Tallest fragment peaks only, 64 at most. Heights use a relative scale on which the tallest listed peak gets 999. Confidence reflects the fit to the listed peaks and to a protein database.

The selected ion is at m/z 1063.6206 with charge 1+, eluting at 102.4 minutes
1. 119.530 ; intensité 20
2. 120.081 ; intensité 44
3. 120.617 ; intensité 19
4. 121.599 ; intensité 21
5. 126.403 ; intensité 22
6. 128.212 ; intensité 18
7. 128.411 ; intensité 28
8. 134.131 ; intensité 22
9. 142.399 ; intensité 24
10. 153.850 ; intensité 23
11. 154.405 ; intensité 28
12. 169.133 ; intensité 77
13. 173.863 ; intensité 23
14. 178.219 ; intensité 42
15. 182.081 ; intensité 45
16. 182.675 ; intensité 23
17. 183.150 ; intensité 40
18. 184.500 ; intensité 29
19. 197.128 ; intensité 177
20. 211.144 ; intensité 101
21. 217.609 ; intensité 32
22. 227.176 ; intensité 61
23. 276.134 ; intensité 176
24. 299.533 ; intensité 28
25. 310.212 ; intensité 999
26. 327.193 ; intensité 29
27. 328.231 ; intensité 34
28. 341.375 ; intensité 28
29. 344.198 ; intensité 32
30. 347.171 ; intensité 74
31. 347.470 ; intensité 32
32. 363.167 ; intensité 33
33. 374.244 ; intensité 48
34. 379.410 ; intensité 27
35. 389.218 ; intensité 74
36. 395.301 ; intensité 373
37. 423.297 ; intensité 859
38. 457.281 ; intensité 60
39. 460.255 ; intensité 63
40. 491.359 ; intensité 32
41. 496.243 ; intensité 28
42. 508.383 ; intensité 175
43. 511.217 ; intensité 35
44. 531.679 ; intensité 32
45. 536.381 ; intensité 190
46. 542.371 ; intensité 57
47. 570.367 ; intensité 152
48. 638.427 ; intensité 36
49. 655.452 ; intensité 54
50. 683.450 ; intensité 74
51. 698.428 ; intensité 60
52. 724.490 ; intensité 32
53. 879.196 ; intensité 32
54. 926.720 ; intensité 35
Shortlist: {"IPVLIFQAY": "99%"}
Modified residues: none
Bonds covered: 6 of 8
Species: Homo sapiens
Neutral mass: 1062.613 Da
Residues whose order the peaks leave open: I1-P2, Q7-A8
Fragment matches:
1. 119.530 ; intensité 20 ?
2. 120.081 ; intensité 44 imm. F
3. 120.617 ; intensité 19 ?
4. 121.599 ; intensité 21 ?
5. 126.403 ; intensité 22 ?
6. 128.212 ; intensité 18 ?
7. 128.411 ; intensité 28 ?
8. 134.131 ; intensité 22 ?
9. 142.399 ; intensité 24 ?
10. 153.850 ; intensité 23 ?
11. 154.405 ; intensité 28 ?
12. 169.133 ; intensité 77 internal PV-CO
13. 173.863 ; intensité 23 ?
14. 178.219 ; intensité 42 ?
15. 182.081 ; intensité 45 y1
16. 182.675 ; intensité 23 ?
17. 183.150 ; intensité 40 a2
18. 184.500 ; intensité 29 ?
19. 197.128 ; intensité 177 internal PV
20. 211.144 ; intensité 101 b2
21. 217.609 ; intensité 32 ?
22. 227.176 ; intensité 61 internal LI
23. 276.134 ; intensité 176 internal FQ
24. 299.533 ; intensité 28 ?
25. 310.212 ; intensité 999 b3
26. 327.193 ; intensité 29 ?
27. 328.231 ; intensité 34 ?
28. 341.375 ; intensité 28 ?
29. 344.198 ; intensité 32 ?
30. 347.171 ; intensité 74 internal FQA
31. 347.470 ; intensité 32 ?
32. 363.167 ; intensité 33 y3-H2O
33. 374.244 ; intensité 48 internal LIF
34. 379.410 ; intensité 27 ?
35. 389.218 ; intensité 74 internal IFQ
36. 395.301 ; intensité 373 a4
37. 423.297 ; intensité 859 b4
38. 457.281 ; intensité 60 ?
39. 460.255 ; intensité 63 internal IFQA
40. 491.359 ; intensité 32 ?
41. 496.243 ; intensité 28 ?
42. 508.383 ; intensité 175 a5
43. 511.217 ; intensité 35 y4-NH3
44. 531.679 ; intensité 32 ?
45. 536.381 ; intensité 190 b5
46. 542.371 ; intensité 57 ?
47. 570.367 ; intensité 152 internal PVLIF
48. 638.427 ; intensité 36 ?
49. 655.452 ; intensité 54 a6
50. 683.450 ; intensité 74 b6
51. 698.428 ; intensité 60 internal PVLIFQ
52. 724.490 ; intensité 32 ?
53. 879.196 ; intensité 32 ?
54. 926.720 ; intensité 35 ?

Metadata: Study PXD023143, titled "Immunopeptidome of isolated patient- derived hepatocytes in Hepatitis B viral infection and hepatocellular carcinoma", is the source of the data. The sample material stems from Homo sapiens. Recorded for this sample: extract: HLA-I bound peptides (immunoprecipitation). No protease was used to prepare these peptides. These are HCD spectra acquired on Orbitrap Fusion Lumos.